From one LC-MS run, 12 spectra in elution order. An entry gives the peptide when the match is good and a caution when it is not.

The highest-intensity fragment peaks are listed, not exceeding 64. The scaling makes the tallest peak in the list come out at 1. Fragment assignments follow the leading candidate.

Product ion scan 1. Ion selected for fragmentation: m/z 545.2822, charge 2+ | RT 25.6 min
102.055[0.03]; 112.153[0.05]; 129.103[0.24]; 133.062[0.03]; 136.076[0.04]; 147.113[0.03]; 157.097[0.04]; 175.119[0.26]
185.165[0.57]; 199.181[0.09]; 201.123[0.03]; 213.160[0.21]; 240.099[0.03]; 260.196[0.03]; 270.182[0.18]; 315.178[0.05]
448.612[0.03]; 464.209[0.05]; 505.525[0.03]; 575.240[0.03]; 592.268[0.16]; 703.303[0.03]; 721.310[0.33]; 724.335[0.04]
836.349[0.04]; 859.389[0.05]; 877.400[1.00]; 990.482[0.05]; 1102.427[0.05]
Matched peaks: 175.119 y1 +R, 464.209 y4 +SSD, 592.268 y5 +Q, 721.310 y6 +E, 877.400 y8 +GV, 990.482 y9 +L, 213.160 b2 +VL, 270.182 b3 +G, 575.240 y5-17, 703.303 y6-18, 859.389 y8-18, 185.165 a2, 129.103 GV-28 internal, 157.097 GV internal, 102.055 immonium E
Best hit: VLGVEQSSDR, probability 99%
Calculated mass: 1088.5462 Da; Bonds covered: 7 of 9; Protein: Outer membrane protein beta-barrel domain-containing protein (TPE_1439, S6A8J4); Position in protein: 174-183; Stretches of unproven order: S7-D9

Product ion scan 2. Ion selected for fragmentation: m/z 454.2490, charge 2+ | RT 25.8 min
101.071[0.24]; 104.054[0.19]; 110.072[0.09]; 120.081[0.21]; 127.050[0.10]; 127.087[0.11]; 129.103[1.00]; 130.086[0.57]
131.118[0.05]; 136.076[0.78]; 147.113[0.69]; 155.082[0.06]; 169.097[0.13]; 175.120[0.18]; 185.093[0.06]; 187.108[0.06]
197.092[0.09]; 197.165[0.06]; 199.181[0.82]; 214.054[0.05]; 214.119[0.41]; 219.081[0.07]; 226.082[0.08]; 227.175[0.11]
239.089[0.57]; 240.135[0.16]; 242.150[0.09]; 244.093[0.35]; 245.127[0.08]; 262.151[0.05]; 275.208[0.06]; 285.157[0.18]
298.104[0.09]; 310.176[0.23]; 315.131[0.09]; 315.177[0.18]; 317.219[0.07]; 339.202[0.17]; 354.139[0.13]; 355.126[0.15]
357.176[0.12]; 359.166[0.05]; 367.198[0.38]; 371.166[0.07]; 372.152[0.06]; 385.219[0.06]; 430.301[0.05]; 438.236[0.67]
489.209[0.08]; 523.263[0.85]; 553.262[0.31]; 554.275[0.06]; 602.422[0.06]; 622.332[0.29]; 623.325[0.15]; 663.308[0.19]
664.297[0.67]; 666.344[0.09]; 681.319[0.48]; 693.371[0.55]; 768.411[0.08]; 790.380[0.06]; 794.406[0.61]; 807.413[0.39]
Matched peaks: 175.120 y1 +R, 262.151 y2 +S, 523.263 y4 +FN, 622.332 y5 +V, 693.371 y6 +A, 807.413 y7 +N, 214.119 b2 +VN, 285.157 b3 +A, 245.127 y2-17, 359.166 y3-17, 790.380 y7-17, 197.092 b2-17, 367.198 b4-17, 120.081 immonium F
Best hit: VNAVFNSR with an M+1 precursor, probability 90%
Calculated mass: 905.4719 Da; Bonds covered: 6 of 7; Protein: Cysteine desulfurase (TPE_0457, S5ZY64); Position in protein: 393-400; Stretches of unproven order: F5-N6

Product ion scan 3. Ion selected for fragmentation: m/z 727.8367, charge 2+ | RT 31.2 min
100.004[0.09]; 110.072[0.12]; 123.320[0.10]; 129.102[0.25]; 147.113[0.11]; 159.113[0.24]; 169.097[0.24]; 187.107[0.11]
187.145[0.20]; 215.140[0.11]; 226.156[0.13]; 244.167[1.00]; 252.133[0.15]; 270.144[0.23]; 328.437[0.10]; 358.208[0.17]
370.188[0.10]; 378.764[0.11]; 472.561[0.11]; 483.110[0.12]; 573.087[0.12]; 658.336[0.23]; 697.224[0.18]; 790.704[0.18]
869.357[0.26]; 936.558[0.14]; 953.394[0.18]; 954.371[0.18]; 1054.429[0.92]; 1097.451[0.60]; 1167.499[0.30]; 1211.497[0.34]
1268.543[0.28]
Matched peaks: 147.113 y1 +K, 244.167 y2 +P, 358.208 y3 +N, 953.394 y8, 1054.429 y9 +T, 1167.499 y10 +I, 1268.543 y11 +T, 187.107 b2 +VS, 869.357 b8, 1097.451 b10 +ID, 1211.497 b11 +N, 129.102 y1-18, 226.156 y2-18, 169.097 b2-18, 270.144 b3-18, 159.113 a2, 187.145 TI-28 internal, 215.140 TI internal
Best hit: VSTITDDDIDNPK plus a sodium ion in place of a proton (+21.982 Da), site not determined, probability 90%
Protein: Filament protein A (cfpA, S6A2D1); Position in protein: 186-198

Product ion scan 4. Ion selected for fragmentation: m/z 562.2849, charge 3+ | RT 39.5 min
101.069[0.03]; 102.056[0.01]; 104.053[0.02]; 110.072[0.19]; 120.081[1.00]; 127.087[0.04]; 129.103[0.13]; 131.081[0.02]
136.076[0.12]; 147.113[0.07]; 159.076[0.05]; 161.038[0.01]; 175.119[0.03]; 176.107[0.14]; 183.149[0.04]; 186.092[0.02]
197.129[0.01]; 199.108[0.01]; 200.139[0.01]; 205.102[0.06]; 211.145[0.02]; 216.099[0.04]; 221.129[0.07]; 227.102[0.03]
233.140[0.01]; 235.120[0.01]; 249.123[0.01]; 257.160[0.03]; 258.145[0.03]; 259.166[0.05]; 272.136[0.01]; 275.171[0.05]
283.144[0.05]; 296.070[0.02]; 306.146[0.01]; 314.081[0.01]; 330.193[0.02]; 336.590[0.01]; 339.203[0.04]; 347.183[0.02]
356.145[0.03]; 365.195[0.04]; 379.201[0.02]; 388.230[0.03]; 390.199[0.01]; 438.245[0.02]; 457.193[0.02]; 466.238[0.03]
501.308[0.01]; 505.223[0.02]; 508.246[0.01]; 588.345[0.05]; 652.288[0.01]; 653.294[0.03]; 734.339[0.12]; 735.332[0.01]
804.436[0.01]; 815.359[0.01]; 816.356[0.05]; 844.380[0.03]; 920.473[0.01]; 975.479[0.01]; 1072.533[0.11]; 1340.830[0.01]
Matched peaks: 147.113 y1 +K, 379.201 y3 +TM, 508.246 y4 +E, 734.339 y6 +PE, 975.479 y8 +LQ, 1072.533 y9 +P, 249.123 b2 +FT, 129.103 y1-18, 844.380 y7-18, 221.129 a2, 183.149 PL-28 internal, 199.108 PE-28 internal, 211.145 PL internal, 216.099 TN internal, 227.102 PE internal, 235.120 HP internal, 339.203 PLQ internal, 356.145 PEE internal, 365.195 NIH internal, 457.193 PEET internal, 466.238 TNIH internal, 101.069 immonium Q, 102.056 immonium E, 104.053 immonium M, 110.072 immonium H, 120.081 immonium F
Best hit: FTNIHPLQPEETMK, probability 90%
Calculated mass: 1683.8290 Da; Bonds covered: 7 of 13; Protein: Probable glycine dehydrogenase (decarboxylating) subunit 2 (gcvP2, S6A4C1); Position in protein: 89-102; Stretches of unproven order: F1-T2, N3-H5, L7-Q8, P9-E10, T12-M13

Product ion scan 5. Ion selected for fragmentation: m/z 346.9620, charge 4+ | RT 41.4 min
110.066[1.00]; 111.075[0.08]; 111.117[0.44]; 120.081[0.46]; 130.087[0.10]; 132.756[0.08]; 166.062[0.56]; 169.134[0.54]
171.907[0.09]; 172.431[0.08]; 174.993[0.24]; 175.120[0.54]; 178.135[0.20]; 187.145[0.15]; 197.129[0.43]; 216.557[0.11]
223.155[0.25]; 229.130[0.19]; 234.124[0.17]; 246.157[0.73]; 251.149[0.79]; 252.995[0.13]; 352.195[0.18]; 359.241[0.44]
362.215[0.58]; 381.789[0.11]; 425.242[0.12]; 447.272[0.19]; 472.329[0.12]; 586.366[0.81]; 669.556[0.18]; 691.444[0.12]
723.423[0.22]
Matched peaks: 175.120 y1 +R, 246.157 y2 +A, 359.241 y3 +L, 472.329 y4 +I, 586.366 y6 +GG, 723.423 y7 +H, 362.215 y7^2+, 352.195 b3 +TLH, 229.130 y2-17, 197.129 b2-18, 187.145 a2, 223.155 LH-28 internal, 251.149 LH internal, 447.272 LHPV internal
Best hit: TLHPVIHGGILAR with an M+1 precursor, probability 99%
Calculated mass: 1382.8147 Da; Bonds covered: 7 of 12; Protein: Bifunctional purine biosynthesis protein PurH (purH, S5ZNV0); Position in protein: 64-76; Stretches of unproven order: T1-H3, P4-I6

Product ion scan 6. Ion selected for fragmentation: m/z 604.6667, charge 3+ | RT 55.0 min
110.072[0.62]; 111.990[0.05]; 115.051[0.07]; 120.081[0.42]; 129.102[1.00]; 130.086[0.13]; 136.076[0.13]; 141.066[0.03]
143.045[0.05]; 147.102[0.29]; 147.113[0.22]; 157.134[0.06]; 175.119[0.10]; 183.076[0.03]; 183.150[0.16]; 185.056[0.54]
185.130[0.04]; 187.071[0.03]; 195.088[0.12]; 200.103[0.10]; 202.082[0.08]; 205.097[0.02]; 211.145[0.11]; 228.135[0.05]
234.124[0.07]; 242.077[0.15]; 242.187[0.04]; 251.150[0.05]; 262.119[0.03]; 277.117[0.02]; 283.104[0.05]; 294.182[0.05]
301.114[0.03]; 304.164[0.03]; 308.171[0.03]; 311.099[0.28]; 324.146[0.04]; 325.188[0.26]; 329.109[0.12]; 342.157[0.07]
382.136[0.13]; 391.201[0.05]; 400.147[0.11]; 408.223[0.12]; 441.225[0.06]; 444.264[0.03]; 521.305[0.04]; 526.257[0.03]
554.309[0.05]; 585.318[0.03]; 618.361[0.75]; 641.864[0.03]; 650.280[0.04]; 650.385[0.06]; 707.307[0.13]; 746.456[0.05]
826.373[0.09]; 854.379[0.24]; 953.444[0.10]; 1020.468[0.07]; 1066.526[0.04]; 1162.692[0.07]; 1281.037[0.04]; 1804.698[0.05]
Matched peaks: 147.113 y1 +K, 294.182 y2 +F, 408.223 y3 +N, 521.305 y4 +L, 618.361 y5 +P, 746.456 y6 +K, 1162.692 y10, 650.385 y11^2+ +H, 185.056 b2 +SN(-nh3), 242.077 b3 +G, 329.109 b4 +S, 400.147 b5 +A, 707.307 b8 +LHG, 854.379 b9 +F, 953.444 b10 +V, 1066.526 b11 +L, 129.102 y1-18, 130.086 y1-17, 391.201 y3-17, 641.864 y11-17^2+, 311.099 b4-18, 382.136 b5-18, 301.114 a4, 157.134 AL-28 internal, 183.150 PL-28 internal, 185.130 AL internal, 195.088 HG internal, 205.097 GF internal, 211.145 PL internal, 228.135 LN internal, 234.124 NF-28 internal, 242.187 LK internal, 251.150 LH internal, 262.119 NF internal, 304.164 GFV internal, 308.171 LHG internal, 325.188 PLN internal, 342.157 HGF internal, 441.225 HGFV internal, 110.072 immonium H, 120.081 immonium F
Best hit: SN(-nh3)GSALHGFVLKPLNFK, probability 70%

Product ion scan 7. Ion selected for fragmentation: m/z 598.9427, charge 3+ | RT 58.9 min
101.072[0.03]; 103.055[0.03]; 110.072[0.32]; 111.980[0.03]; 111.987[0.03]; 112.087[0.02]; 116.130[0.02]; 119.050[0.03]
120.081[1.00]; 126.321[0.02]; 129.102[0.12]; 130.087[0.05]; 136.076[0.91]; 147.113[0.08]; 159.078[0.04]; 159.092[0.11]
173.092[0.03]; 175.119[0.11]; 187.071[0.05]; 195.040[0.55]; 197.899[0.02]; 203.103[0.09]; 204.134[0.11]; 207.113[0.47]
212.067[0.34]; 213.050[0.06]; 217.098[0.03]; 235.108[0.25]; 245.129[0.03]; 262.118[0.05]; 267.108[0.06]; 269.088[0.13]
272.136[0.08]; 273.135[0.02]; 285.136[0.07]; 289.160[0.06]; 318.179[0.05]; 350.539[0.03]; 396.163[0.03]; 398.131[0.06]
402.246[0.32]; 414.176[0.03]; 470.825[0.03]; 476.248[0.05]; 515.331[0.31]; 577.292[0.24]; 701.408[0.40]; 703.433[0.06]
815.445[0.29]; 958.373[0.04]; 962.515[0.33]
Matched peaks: 147.113 y1 +K, 204.134 y2 +G, 318.179 y3 +N, 476.248 y5 +GT, 577.292 y6 +T, 212.067 b2 +N(-nh3)N, 269.088 b3 +G, 398.131 b4 +E, 958.373 b8, 129.102 y1-18, 130.087 y1-17, 195.040 b2-17, 414.176 FHE internal, 110.072 immonium H, 120.081 immonium F
Best hit: N(-nh3)NGEFFHEFITGTNGK, probability 35% / NN(-nh3)GEFFHEFITGTNGK, probability 35%
Same sequence; the site is what is uncertain.

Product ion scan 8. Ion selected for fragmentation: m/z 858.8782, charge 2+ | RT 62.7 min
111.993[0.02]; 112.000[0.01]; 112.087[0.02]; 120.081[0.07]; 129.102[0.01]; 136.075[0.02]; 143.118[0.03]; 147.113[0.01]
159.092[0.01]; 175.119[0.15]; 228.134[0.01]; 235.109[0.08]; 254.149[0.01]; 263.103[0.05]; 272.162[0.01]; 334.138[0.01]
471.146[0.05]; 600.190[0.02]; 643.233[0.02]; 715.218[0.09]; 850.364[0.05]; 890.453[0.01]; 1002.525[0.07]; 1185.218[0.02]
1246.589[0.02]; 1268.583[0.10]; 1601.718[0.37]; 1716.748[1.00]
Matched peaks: 175.119 y1 +R, 1002.525 y8, 1246.589 y10 +ED, 1601.718 y13 +FAD(na), 263.103 b2 +DF, 334.138 b3 +A, 471.146 b4 +D(na), 600.190 b5 +E, 715.218 b6 +D, 235.109 a2, 850.364 p-17^2+, 1716.748 p, 112.087 immonium R-17, 120.081 immonium F, 159.092 immonium W
Best hit: DFADEDIWGIQTER + a sodium ion in place of a proton (+21.982 Da) (site open), probability 90%
Protein: Flagellar filament outer layer protein (flaA, S6A3W7); Position in protein: 293-306

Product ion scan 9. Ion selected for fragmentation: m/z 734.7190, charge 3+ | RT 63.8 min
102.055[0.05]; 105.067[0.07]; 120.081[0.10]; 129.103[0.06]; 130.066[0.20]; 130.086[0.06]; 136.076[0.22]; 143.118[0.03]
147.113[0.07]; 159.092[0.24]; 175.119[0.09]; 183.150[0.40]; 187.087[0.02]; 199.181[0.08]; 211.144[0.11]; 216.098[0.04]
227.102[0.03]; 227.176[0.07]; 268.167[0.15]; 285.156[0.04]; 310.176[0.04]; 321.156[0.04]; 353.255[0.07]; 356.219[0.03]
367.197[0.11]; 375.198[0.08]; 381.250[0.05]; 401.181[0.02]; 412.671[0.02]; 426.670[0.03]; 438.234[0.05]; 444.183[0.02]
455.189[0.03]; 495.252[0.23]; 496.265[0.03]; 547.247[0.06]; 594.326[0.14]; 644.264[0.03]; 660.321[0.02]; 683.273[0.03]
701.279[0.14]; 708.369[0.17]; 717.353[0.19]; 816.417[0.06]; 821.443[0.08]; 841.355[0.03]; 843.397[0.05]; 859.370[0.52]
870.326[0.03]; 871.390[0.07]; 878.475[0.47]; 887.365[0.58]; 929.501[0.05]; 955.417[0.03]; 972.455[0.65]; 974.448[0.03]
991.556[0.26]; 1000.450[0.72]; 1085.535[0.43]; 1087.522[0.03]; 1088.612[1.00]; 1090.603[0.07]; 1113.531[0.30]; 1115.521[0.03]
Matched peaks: 175.119 y1 +R, 375.198 y3 +AE, 547.247 y5 +GD, 660.321 y6 +L, 717.353 y7 +G, 816.417 y8 +V, 929.501 y9 +L, 227.176 b2 +II, 356.219 b3 +E, 199.181 a2, 102.055 immonium E, 136.076 immonium Y
Best hit: IIELDPENNYALVGLGDAER with an M+1 precursor, probability 65%

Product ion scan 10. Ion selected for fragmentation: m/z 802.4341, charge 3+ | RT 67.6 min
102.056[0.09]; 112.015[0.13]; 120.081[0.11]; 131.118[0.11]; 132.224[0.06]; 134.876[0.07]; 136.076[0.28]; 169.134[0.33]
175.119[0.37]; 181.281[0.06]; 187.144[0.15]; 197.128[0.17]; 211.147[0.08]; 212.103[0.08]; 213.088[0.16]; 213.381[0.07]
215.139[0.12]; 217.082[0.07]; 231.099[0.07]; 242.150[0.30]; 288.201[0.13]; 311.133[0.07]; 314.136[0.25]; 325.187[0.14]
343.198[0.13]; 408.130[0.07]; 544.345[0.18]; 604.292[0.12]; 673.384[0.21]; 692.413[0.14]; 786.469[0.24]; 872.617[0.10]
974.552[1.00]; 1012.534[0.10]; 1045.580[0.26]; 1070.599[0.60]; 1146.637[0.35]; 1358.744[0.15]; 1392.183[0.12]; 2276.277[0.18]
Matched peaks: 175.119 y1 +R, 288.201 y2 +I, 544.345 y4 +E(me)I, 673.384 y5 +E, 786.469 y6 +I, 974.552 y8 +ST, 1045.580 y9 +A, 1146.637 y10 +T, 242.150 b2 +LQ, 343.198 b3 +T, 325.187 b3-18, 1012.534 b10-17, 187.144 TL-28 internal, 197.128 TL-18 internal, 213.088 TE-18 internal, 215.139 TL internal, 231.099 TE internal, 102.056 immonium E
Best hit: LQTLTQASSVTETASTIEE(me)IIR, probability 40%

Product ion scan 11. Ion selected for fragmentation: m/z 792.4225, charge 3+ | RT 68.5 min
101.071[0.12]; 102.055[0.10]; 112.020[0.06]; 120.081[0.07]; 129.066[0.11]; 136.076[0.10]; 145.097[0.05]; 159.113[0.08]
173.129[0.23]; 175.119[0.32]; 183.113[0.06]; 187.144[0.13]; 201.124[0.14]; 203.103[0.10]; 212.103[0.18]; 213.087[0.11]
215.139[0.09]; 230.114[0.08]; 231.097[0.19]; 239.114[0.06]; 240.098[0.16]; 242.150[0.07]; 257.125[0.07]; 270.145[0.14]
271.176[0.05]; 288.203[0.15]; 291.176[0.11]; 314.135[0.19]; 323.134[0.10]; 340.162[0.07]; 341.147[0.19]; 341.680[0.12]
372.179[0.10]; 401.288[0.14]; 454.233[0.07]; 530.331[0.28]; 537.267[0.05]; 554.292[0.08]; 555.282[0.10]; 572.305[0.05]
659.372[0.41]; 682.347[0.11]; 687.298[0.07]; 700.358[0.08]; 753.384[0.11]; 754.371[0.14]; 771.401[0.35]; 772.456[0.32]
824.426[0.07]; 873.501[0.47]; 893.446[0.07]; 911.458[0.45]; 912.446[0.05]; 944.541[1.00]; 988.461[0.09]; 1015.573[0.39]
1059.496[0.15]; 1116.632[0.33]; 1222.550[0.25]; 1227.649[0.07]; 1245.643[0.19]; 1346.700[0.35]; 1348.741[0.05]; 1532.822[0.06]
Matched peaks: 175.119 y1 +R, 288.203 y2 +I, 401.288 y3 +I, 530.331 y4 +Q(deam), 659.372 y5 +E, 772.456 y6 +I, 873.501 y7 +T, 944.541 y8 +A, 1015.573 y9 +A, 1116.632 y10 +T, 1532.822 y14, 257.125 b2 +QQ, 572.305 b5 +TLT, 700.358 b6 +Q, 771.401 b7 +A, 271.176 y2-17, 1227.649 y11-18, 239.114 b2-18, 240.098 b2-17, 340.162 b3-18, 341.147 b3-17, 454.233 b4-17, 554.292 b5-18, 555.282 b5-17, 682.347 b6-18, 753.384 b7-18, 754.371 b7-17, 824.426 b8-18, 911.458 b9-18, 912.446 b9-17, 101.071 a1, 173.129 VT-28 internal, 183.113 VT-18 internal, 187.144 TL-28 internal, 201.124 VT internal, 203.103 TE-28 internal, 212.103 QT-18 internal, 213.087 TE-18 internal, 215.139 TL internal, 230.114 QT internal, 231.097 TE internal, 372.179 IEQ(deam) internal, 102.055 immonium E
Best hit: QQTLTQAASVTETAATIEQ(deam)IIR with an M+1 precursor, probability 90%
Calculated mass: 2373.2387 Da; Bonds covered: 15 of 21; Protein: Methyl-accepting chemotaxis protein (TPE_1979, S6A117); Position in protein: 403-424; Stretches of unproven order: T3-T5, S9-E12

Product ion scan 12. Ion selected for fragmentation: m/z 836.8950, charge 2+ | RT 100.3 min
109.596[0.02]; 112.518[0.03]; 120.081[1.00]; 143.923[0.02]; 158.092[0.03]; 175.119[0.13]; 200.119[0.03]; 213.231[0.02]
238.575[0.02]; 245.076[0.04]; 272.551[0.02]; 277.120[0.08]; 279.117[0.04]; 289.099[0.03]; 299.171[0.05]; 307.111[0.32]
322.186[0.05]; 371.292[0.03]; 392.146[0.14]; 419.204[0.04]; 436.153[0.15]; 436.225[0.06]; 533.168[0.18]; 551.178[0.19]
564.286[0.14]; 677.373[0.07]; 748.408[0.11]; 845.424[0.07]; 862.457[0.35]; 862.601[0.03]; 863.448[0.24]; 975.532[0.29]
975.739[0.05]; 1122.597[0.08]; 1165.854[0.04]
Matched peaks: 175.119 y1 +R, 322.186 y2 +F, 436.225 y3 +N, 564.286 y4 +Q, 677.373 y5 +L, 748.408 y6 +A, 862.457 y7 +N, 975.532 y8 +I, 1122.597 y9 +F, 307.111 b2 +(fo)-MF, 436.153 b3 +E, 551.178 b4 +D, 158.092 y1-17, 419.204 y3-17, 845.424 y7-17, 289.099 b2-18, 533.168 b4-18, 279.117 a2, 245.076 ED internal, 277.120 FE internal, 299.171 INA internal, 392.146 FED internal, 120.081 immonium F
Best hit: (fo)-MFEDFINALQNFR, probability 85%
Calculated mass: 1671.7715 Da; Bonds covered: 11 of 12; Protein: Permease (TPE_0415, S6A2R8); Position in protein: 1-13; Stretches of unproven order: M1-F2

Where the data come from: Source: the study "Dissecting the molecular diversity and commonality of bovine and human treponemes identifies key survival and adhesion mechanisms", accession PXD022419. Sample details: organism: Treponema pedis; material: cell pellet. Proteolysis: trypsin. Data acquired on Q Exactive.